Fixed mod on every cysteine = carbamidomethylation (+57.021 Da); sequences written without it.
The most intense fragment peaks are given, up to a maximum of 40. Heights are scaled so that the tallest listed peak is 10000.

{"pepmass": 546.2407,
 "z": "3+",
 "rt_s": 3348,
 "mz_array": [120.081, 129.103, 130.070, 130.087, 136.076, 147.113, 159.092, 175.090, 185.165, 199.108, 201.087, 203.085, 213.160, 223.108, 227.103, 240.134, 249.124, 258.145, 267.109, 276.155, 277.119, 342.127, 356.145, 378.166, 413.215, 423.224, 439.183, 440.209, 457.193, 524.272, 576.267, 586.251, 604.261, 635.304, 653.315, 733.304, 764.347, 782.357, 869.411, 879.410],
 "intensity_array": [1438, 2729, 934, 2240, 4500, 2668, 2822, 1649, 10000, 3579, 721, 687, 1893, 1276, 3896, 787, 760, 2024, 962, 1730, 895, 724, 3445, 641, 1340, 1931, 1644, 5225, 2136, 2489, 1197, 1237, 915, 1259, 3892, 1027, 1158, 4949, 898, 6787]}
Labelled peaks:
| m/z | ion |
|---|---|
| 129.103 | y1-H2O+ |
| 130.070 | y2-NH3++ |
| 130.087 | y1-NH3+ |
| 136.076 | immonium Y |
| 147.113 | y1+ |
| 159.092 | immonium W |
| 175.090 | a2+ |
| 203.085 | b2+ |
| 258.145 | y2-H2O+ |
| 276.155 | y2+ |
| 413.215 | y3+ |
| 869.411 | y7+ |
Top candidate: MAESYWNDNIHEK
Probability correct: 0.90
Other contenders: none
Mods: none
Theoretical neutral mass: 1635.6988 Da
Explained intensity: 27%
Bond coverage: 5 of 12
Measured neutral mass: 1635.700 Da
Peptide ends: one end was not made by the enzyme
Residues the ladder does not order: M1-A2, E3-W6, N7-I10

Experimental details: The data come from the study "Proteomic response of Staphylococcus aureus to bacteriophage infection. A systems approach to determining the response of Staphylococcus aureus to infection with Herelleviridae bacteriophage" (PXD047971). This one is from Staphylococcus aureus. Recorded for this sample: strain: SA191REV (sequence type 239); material: cells; medium: LB. Proteolysis: trypsin. Run on Q Exactive HF.